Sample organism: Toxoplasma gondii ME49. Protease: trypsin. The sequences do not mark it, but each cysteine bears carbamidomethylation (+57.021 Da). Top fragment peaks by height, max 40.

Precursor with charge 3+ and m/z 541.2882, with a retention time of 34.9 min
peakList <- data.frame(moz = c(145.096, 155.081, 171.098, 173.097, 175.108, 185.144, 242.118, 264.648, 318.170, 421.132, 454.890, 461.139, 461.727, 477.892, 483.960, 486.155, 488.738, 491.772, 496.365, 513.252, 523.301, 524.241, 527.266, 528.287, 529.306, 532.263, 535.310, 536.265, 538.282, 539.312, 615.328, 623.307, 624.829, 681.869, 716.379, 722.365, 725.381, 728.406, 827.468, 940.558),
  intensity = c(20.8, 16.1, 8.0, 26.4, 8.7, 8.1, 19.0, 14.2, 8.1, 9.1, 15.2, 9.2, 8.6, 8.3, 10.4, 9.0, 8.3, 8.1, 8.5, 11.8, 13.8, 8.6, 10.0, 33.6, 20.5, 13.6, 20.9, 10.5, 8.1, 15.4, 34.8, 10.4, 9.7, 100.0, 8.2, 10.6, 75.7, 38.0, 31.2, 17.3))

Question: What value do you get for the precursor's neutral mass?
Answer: 1620.843 Da = 3 × (m/z − 1.00728).

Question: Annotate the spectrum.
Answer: 528.287: y(4) | 264.648: y(4)²⁺ | 615.328: y(5) | 728.406: y(6) | 827.468: y(7) | 940.558: y(8) | 539.312: y(9)²⁺ | 681.869: y(12)²⁺ | 725.381: y(13)²⁺ | 624.829: y(11)-NH3²⁺ | 716.379: y(13)-H2O²⁺ | 155.081: b(2)-H2O | 145.096: a(2) | 536.265: int PGMHL

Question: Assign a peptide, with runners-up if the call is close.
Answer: ATSPGMHLVLSPQQR
Assignment confidence: secure, 99%

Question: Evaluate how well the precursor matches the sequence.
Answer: Error in ppm: +1.3 (calculated m/z 541.2875).

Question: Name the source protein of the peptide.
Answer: Uncharacterized protein (TGME49_244470, S8GFE9), residues 531 to 545.